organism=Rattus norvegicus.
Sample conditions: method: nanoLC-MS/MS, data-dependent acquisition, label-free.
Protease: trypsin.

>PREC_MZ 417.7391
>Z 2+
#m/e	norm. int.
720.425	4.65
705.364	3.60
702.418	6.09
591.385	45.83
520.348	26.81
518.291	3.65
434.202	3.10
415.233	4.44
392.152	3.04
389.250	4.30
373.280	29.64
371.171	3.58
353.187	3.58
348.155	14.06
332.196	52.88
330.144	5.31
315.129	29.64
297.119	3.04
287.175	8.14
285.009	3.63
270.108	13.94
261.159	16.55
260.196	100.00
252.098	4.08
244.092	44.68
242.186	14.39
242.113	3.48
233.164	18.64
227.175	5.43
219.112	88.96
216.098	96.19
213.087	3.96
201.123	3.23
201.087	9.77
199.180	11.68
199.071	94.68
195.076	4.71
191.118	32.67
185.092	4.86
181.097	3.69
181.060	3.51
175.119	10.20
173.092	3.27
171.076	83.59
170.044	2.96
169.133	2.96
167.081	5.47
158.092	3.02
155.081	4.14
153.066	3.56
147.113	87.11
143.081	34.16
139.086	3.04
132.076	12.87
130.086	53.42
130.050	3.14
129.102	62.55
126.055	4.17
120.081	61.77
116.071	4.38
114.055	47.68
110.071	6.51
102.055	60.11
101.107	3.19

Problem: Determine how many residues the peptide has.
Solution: It has 7 residues.

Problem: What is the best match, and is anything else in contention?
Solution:
* [Carbamidomethyl]-GEAFILK (high, 85%)
* other (very low, 15%)

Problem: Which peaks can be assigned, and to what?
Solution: y1 +K = 147.113 | y2 +L = 260.196 | y3 +I = 373.280 | y4 +F = 520.348 | y5 +A = 591.385 | y6 +E = 720.425 | b2 +[Carbamidomethyl]-GE = 244.092 | b3 +A = 315.129 | y1-H2O = 129.102 | y1-NH3 = 130.086 | y2-H2O = 242.186 | y6-H2O = 702.418 | b3-H2O = 297.119 | a2 = 216.098 | int(EA-CO) = 173.092 | int(AF-CO) = 191.118 | int(IL-CO) = 199.180 | int(EA) = 201.087 | int(AF) = 219.112 | int(IL) = 227.175 | int(FI-CO) = 233.164 | int(FI) = 261.159 | int(EAF-H2O) = 330.144 | int(AFI) = 332.196 | int(EAF) = 348.155 | imm. K = 101.107 | imm. E = 102.055 | imm. F = 120.081

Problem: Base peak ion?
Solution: m/z 260.196 = y2; the last 2 residues (LK), charge 1+.